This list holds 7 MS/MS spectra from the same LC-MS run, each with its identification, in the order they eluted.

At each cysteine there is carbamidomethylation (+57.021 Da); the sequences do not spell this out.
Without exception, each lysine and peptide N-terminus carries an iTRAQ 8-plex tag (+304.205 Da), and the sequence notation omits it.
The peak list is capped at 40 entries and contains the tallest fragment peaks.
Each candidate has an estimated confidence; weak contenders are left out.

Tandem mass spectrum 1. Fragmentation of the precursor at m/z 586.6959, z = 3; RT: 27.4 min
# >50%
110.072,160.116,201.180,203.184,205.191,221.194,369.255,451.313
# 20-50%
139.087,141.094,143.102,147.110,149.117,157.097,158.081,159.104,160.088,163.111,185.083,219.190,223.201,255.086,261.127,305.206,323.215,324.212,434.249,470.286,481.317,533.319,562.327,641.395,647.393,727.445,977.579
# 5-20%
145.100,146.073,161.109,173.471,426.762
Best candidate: KVGDDIAK [0.90]
Modifications: only the fixed ones | Molecular formula: C57[13C]21H136N19[15N]3O22 | Explained intensity: 10% | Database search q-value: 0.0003 | From protein: Large ribosomal subunit protein uL11 (RPL12, A0A0B8RZ72) | Precursor neutral mass: 1757.066 Da | Stretches of unproven order: V2-D5, I6-A7
Fragment annotation:
369.26: b1++
451.31: y1+
562.33: b5++

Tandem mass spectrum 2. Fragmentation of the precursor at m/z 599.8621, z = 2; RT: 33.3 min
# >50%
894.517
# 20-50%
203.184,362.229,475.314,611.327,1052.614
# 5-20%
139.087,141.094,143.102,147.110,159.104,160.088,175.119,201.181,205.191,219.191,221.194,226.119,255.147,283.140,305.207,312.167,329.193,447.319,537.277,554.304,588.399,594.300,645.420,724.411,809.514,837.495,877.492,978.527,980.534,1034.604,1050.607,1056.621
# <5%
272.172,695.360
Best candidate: GLLGPQGPR [0.99]
Modifications: only the fixed ones | Molecular formula: C46[13C]7H91N16[15N]O14 | Explained intensity: 41% | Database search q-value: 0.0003 | Precursor neutral mass: 1197.710 Da | Stretches of unproven order: P5-Q6
Fragment annotation:
175.12: y1+
255.15: y2-NH3+
272.17: y2+
283.14: int(GPQ)
312.17: y3-NH3+
329.19: y3+
362.23: b1+
447.32: a2+
475.31: b2+
537.28: y5-NH3+
554.30: y5+
588.40: b3+
594.30: y6-NH3+
611.33: y6+
645.42: b4+
724.41: y7+
837.50: y8+

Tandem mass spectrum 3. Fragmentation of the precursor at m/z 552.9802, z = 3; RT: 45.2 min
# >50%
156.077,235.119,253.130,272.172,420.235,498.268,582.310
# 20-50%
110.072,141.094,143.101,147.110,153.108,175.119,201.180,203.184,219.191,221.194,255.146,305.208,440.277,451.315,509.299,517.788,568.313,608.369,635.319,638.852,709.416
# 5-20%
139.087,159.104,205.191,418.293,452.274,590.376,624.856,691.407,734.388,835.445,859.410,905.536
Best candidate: FGVTITVHPEPR [0.99]
Modifications: only the fixed ones | Molecular formula: C69[13C]7H121N20[15N]O20 | Explained intensity: 33% | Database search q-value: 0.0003 | Precursor neutral mass: 1655.919 Da | Stretches of unproven order: P9-E10
Fragment annotation:
110.07: imm H
175.12: y1+
255.15: y2-NH3+
272.17: y2+
452.27: b1+
498.27: y4+
509.30: b2+
608.37: b3+
635.32: y5+
691.41: b4-H2O+
709.42: b4+
734.39: y6+
835.45: y7+
905.54: b6-H2O+

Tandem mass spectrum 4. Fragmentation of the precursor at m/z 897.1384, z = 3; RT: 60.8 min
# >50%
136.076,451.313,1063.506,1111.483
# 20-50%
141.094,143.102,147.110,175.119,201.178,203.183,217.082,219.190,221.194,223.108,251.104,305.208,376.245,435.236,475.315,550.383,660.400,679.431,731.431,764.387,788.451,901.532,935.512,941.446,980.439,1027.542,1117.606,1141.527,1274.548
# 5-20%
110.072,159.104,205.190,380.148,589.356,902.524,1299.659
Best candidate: AVNAAGLSEYSQDSEAIEVK [0.99]
Modifications: only the fixed ones | Molecular formula: C102[13C]14H189N29[15N]2O41 | Explained intensity: 39% | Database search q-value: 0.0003 | Precursor neutral mass: 2688.393 Da | Stretches of unproven order: S8-E9, Y10-I17
Fragment annotation:
136.08: imm Y
305.21: intact tag
376.25: b1+
451.31: y1+
475.32: b2+
550.38: y2+
589.36: b3+
660.40: b4+
679.43: y3+
731.43: b5+
788.45: b6+
901.53: b7+
1117.61: b9+

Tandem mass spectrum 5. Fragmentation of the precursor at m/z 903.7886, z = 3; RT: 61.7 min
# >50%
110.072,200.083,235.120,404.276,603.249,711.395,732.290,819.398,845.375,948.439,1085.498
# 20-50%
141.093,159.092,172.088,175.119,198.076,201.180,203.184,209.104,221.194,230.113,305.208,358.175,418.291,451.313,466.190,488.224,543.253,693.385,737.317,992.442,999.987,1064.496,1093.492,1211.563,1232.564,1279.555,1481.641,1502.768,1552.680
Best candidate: VYGSPPISVSWFHEGNEISSGR [0.90]
Modifications: only the fixed ones | Molecular formula: C115[13C]7H181N32[15N]O37 | Explained intensity: 35% | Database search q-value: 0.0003 | From protein: Titin (A0A480SN35) | Precursor neutral mass: 2708.344 Da | Stretches of unproven order: V1-S4, P5-W11, G15-G21
Fragment annotation:
110.07: imm H
159.09: imm W
175.12: y1+
543.25: y10++
693.39: b4-H2O+
711.40: b4+
819.40: y8+
948.44: y9+
999.99: y18++
1085.50: y10+
1232.56: y11+

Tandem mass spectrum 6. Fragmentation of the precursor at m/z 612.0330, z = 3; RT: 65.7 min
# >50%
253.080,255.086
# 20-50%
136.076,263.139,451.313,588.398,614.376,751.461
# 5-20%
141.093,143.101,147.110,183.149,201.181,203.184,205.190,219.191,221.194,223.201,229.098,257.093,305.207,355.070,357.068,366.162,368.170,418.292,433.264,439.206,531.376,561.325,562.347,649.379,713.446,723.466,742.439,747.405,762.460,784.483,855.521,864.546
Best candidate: ILGYIVEYQK [0.99]
Modifications: only the fixed ones | Molecular formula: C73[13C]14H140N18[15N]2O22 | Explained intensity: 30% | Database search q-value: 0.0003 | Precursor neutral mass: 1833.077 Da | Stretches of unproven order: V6-E7, Y8-Q9
Fragment annotation:
136.08: imm Y
418.29: b1+
451.31: y1+
531.38: b2+
562.35: y2-NH3+
588.40: b3+
723.47: a4+
742.44: y3+
751.46: b4+
864.55: b5+

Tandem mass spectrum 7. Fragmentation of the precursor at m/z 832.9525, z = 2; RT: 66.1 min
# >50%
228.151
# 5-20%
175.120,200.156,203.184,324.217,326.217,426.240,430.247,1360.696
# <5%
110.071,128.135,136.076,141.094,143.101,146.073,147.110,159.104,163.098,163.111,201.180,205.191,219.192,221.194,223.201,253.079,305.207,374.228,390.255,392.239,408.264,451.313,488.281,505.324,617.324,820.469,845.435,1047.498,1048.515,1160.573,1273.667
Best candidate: SLLSDVEELAER [0.90]
Modifications: only the fixed ones | Molecular formula: C64[13C]7H121N18[15N]O26 | Explained intensity: 13% | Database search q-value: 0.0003 | Precursor neutral mass: 1663.890 Da | Stretches of unproven order: S4-D5, V6-E7, L9-E11
Fragment annotation:
175.12: y1+
392.24: b1+
488.28: y4+
505.32: b2+
617.32: y5+
820.47: b5+
845.44: y7+
1047.50: y9+
1160.57: y10+
1273.67: y11+

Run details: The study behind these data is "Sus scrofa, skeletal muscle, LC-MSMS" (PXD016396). The biological source of the sample is Sus scrofa domesticus. The protease here was trypsin. MS2 spectra: HCD, acquired on Orbitrap Fusion.